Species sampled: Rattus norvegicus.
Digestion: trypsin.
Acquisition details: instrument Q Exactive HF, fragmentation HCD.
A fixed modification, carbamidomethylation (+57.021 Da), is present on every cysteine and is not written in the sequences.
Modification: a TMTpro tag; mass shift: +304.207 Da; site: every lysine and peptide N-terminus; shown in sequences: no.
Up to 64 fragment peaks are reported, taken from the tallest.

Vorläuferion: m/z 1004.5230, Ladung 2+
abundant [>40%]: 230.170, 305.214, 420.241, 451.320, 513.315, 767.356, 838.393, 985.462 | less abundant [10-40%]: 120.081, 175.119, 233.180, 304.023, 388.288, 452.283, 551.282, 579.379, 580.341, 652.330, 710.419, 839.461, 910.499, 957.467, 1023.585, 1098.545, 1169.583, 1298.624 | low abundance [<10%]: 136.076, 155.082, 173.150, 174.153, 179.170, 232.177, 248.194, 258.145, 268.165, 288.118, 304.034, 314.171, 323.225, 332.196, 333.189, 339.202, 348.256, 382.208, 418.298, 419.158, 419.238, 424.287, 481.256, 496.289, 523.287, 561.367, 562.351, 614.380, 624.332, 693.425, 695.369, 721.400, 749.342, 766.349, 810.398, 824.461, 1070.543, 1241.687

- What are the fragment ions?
  120.081 imm. F, 288.118 int. TDA, 305.214 tag ion, 314.171 int. LAE, 332.196 int. AFL, 419.158 int. MTDA, 420.241 b(1), 451.320 y(1), 523.287 a(2), 551.282 b(2), 561.367 y(2)-H2O, 562.351 y(2)-NH3, 579.379 y(2), 624.332 a(3), 652.330 b(3), 710.419 y(3), 749.342 b(4)-H2O, 767.356 b(4), 810.398 a(5), 838.393 b(5), 839.461 y(4), 910.499 y(5), 957.467 a(6), 985.462 b(6), 1023.585 y(6), 1098.545 b(7), 1169.583 b(8), 1241.687 y(8), 1298.624 b(9)

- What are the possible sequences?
  DMTDAFLAEMQK (confidence 0.99)